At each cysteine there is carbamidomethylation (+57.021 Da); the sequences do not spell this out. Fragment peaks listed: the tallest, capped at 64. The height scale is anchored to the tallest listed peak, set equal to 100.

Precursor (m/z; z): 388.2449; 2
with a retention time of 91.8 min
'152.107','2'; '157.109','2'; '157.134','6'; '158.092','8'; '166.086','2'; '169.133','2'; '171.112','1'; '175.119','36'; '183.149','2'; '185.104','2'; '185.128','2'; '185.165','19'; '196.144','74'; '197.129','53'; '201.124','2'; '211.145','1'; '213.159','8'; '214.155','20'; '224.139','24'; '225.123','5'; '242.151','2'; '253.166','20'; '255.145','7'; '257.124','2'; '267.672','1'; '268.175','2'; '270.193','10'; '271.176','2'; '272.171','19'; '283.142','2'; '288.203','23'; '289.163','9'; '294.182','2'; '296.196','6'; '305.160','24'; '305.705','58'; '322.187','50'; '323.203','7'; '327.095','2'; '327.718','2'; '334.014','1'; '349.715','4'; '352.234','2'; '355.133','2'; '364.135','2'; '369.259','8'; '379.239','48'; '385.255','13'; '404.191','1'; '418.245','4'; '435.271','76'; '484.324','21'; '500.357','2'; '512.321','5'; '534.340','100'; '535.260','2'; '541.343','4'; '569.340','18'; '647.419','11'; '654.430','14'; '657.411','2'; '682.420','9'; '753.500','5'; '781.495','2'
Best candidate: VLAGLFR
Match probability: 0.75
Alternatives: none found
Precursor neutral mass: 774.475 Da
Peak identities: 157.109 -> y1-H2O, 158.092 -> y1-NH3, 175.119 -> y1, 185.165 -> a2, 213.159 -> b2, 242.151 -> internal LAG, 305.160 -> y2-NH3, 322.187 -> y2, 323.203 -> b4-H2O, 379.239 -> parent-H2O²⁺, 418.245 -> y3-NH3, 435.271 -> y3

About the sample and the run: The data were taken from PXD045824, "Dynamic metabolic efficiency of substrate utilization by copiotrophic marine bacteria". The study covers Alteromonas macleodii and Ruegeria pomeroyi DSS-3. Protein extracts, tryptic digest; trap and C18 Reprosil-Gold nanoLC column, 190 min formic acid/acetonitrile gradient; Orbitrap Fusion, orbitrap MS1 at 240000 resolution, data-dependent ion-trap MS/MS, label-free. The sample: strain: DSS-3; material: cells; medium: glucose + acetate. Proteins were proteolysed with trypsin. Acquisition instrument: Orbitrap Fusion.